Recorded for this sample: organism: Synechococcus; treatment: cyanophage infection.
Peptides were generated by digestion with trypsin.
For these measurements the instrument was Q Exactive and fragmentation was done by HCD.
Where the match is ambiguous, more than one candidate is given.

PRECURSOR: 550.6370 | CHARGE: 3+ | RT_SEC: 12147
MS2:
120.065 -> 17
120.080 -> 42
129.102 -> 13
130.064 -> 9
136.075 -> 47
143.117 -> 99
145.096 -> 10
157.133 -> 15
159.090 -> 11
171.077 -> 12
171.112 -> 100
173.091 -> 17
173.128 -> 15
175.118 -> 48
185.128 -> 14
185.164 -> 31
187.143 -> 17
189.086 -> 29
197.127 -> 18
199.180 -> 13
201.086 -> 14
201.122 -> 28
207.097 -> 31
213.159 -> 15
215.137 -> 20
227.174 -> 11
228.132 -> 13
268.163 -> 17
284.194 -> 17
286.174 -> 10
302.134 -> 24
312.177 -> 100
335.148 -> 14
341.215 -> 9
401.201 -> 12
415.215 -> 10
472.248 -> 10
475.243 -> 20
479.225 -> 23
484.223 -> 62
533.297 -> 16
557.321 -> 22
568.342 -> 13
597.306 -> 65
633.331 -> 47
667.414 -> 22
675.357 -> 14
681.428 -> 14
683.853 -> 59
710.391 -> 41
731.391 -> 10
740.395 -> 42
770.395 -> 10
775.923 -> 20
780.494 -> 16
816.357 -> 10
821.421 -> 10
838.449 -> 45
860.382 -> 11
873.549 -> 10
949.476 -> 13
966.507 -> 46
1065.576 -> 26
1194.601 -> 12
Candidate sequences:
  VALTAEVQQLLGDHR | 50%
  VAITAEVQQLLGDHR | 50%
Leucine and isoleucine cannot be told apart here.
Peak identities, taking the likeliest candidate: 143.117 a2, 145.096 TA-28 internal, 157.133 AL-28 internal, 171.112 b2, 173.091 TA internal, 175.118 y1, 185.128 AL internal, 187.143 LT-28 internal, 197.127 LT-18 internal, 199.180 LL-28 internal, 201.086 AE internal, 215.137 LT internal, 227.174 LL internal, 228.132 VQ internal, 268.163 ALT-18 internal, 284.194 b3, 286.174 ALT internal, 302.134 TAE internal, 312.177 y2, 401.201 TAEV internal, 415.215 LTAE internal, 475.243 y8-17^2+, 484.223 y4, 533.297 y9^2+, 597.306 y5, 633.331 y11^2+, 683.853 y12^2+, 710.391 y6, 731.391 y13-18^2+, 740.395 y13^2+, 821.421 y7-17, 838.449 y7, 949.476 y8-17, 966.507 y8, 1065.576 y9